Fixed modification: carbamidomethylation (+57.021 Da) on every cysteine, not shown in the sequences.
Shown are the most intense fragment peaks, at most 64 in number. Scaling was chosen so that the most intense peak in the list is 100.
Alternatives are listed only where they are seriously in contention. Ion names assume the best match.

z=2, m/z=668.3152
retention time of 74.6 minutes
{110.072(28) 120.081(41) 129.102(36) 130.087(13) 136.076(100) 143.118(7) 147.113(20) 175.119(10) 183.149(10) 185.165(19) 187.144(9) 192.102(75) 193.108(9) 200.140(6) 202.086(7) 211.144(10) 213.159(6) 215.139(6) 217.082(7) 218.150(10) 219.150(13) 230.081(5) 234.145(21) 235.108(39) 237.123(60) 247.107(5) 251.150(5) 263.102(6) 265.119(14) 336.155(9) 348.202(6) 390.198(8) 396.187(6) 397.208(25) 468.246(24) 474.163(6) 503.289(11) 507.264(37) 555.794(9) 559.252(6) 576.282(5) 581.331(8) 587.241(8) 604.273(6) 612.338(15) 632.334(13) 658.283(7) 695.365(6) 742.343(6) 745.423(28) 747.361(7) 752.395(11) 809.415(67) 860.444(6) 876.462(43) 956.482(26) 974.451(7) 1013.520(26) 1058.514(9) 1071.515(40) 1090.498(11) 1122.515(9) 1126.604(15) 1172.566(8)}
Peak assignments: y1 = 147.113, y2 = 234.145, y3 = 397.208, y4 = 468.246, y5 = 581.331, y6 = 695.365, y7 = 752.395, y8 = 809.415, y9 = 956.482, y10 = 1071.515, y11 = 1172.566, b2 = 265.119, y1-H2O = 129.102, y1-NH3 = 130.087, b2-H2O = 247.107, a2 = 237.123, internal TN[+0.9840] = 217.082, internal AY = 235.108, internal N[+0.9840]F = 263.102, F immonium = 120.081, Y immonium = 136.076
ID: YTN[+0.9840]FGGNLAYSK 0.99
Precursor mass error: +1.2 ppm
Share of listed intensity explained: 51%
Bonds covered: 11 of 11
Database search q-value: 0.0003
Stretches of unproven order: none

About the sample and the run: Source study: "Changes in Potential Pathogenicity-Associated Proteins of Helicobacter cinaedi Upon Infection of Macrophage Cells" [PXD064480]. Sample from Helicobacter cinaedi CCUG 18818 = ATCC BAA-847. The sample: strain: ATCC BAA-847. The peptides result from digestion with trypsin. The measurements were made on Q Exactive HF.